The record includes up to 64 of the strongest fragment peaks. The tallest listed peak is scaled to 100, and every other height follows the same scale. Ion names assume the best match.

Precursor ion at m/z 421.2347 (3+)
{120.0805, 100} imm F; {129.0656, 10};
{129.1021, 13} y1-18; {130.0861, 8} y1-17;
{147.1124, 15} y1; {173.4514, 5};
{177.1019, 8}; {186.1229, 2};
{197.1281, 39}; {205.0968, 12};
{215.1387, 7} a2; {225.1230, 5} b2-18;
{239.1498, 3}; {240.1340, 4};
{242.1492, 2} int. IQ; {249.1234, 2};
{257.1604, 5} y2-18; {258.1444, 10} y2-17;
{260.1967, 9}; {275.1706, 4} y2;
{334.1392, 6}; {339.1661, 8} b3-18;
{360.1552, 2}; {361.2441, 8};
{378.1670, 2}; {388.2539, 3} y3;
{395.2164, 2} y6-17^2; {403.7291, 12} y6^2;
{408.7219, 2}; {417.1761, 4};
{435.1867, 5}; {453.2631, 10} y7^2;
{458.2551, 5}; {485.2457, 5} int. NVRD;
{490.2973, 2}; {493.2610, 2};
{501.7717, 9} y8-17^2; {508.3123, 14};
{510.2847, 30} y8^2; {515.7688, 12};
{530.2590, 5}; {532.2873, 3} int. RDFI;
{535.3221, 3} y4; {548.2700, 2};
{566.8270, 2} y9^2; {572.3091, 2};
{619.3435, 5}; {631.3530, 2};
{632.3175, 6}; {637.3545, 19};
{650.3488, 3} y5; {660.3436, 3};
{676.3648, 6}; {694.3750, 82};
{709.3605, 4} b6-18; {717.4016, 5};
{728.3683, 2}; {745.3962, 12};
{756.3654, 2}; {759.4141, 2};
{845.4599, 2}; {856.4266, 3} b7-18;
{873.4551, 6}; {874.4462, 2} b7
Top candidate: EINVRDFIQK
Conf.: 99%
Calculated mass: 1260.6826 Da | Intensity explained: 46% | Backbone bonds with an ion: 9 of 9 | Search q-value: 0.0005 | Residues whose order the peaks leave open: none
Likely also present: FGEFTLK/2 at m/z 421.23, with b2 205.0968, y2 260.1967, b3 334.1392, y3 361.2441, y4 508.3123, y5 637.3545, y6 694.3750

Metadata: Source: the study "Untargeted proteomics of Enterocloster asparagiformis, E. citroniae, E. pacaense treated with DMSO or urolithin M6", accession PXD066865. Sample conditions: material: cell lysate; treatment: vehicle (DMSO); time: 4 h. Protein digestion was performed with trypsin. Tandem mass spectra were obtained on Orbitrap Fusion.